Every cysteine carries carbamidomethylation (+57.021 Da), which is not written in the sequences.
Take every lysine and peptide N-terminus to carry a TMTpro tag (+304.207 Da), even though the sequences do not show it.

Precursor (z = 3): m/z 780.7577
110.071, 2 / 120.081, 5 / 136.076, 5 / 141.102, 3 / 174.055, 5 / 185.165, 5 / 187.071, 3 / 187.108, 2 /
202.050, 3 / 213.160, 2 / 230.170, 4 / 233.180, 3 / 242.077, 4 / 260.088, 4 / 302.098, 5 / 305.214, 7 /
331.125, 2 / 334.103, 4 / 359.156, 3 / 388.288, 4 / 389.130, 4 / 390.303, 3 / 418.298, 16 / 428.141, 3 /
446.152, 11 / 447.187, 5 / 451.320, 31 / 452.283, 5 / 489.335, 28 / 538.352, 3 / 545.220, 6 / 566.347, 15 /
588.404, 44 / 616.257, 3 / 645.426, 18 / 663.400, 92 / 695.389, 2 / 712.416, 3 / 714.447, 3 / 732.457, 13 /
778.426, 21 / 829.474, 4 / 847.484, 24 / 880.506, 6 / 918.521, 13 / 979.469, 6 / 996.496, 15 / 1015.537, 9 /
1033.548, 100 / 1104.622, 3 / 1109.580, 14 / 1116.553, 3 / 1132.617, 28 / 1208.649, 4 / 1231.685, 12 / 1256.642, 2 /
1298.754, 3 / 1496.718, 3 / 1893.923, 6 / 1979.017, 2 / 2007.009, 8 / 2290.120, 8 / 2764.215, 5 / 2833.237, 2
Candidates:
1) IAVGSDADVVIW(+31.99)DPDK (high)
Modifications: dioxidation on W12
Chemical formula: C92[13C]14H168N20[15N]4O34
Mass error: +0.3 ppm
Matched intensity: 82%
Bonds covered: 15 of 15
Organism: Rattus norvegicus
Measured neutral mass: 2339.251 Da
Residues whose order the peaks leave open: none
Labelled peaks:
451.32 y1
566.35 y2
663.40 y3
778.43 y4
996.50 y5
1109.58 y6
1208.65 y7
418.30 b1
489.34 b2
588.40 b3
645.43 b4
732.46 b5
847.48 b6
918.52 b7
1033.55 b8
1132.62 b9
1231.69 b10
979.47 y5-NH3
714.45 b5-H2O
829.47 b6-H2O
1015.54 b8-H2O
390.30 a1
1104.62 a9
185.17 int(VI-CO)
187.07 int(DA)
213.16 int(VI)
242.08 int(GSD-H2O)
260.09 int(GSD)
302.10 int(DAD)
331.13 int(GSDA)
334.10 int(W(+31.99)D)
359.16 int(VGSD)
389.13 int(SDAD)
447.19 int(IW(+31.99)D)
305.21 tag ion

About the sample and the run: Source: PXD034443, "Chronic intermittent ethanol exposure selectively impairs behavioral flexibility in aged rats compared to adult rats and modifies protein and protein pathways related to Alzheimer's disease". The biological source of the sample is Rattus norvegicus. Experimental condition: material: hippocampus; time: aged (70 weeks old at start); tmt mix: ethanol gavage and water gavage rats; fraction: 23. The digesting enzyme was trypsin. Spectra were acquired on Q Exactive HF.